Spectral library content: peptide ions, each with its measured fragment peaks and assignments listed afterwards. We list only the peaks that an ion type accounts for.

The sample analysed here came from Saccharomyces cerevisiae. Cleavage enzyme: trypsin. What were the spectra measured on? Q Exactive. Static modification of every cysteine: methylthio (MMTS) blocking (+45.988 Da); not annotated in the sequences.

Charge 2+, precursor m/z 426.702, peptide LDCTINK
(74.06, 0.03) <imm T>; (84.08, 0.14) <imm K-17>; (86.10, 1.00) <imm L/I>;
(88.04, 0.01) <imm D>; (129.10, 0.17) <y1-18>; (130.09, 0.04) <y1-17>;
(147.11, 0.07) <y1>; (201.12, 0.08) <a2>; (228.13, 0.01) <IN internal>;
(229.12, 0.06) <b2>; (244.13, 0.02) <y2-17>; (261.15, 0.10) <y2>;
(366.08, 0.03) <DCT internal>; (374.24, 0.03) <y3>; (624.28, 0.04) <y5>;
(739.30, 0.05) <y6>
Assignment confidence: 99%

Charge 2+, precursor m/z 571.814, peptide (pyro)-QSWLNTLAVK
(84.04, 0.05) <a1>; (84.08, 0.10) <imm K-17>; (86.10, 1.00) <imm L/I>;
(129.10, 0.21) <y1-18>; (130.09, 0.08) <y1-17>; (147.11, 0.25) <y1>;
(159.09, 0.58) <imm W>; (187.14, 0.11) <TL-28 internal>; (215.14, 0.08) <TL internal>;
(246.18, 0.09) <y2>; (317.22, 0.19) <y3>; (367.14, 0.07) <b3-18>;
(385.15, 0.11) <b3>; (400.22, 0.11) <NTLA internal>; (531.35, 0.20) <y5>;
(628.37, 0.11) <y6-17>; (645.39, 0.46) <y6>; (758.47, 0.19) <y7>
Assignment confidence: 99%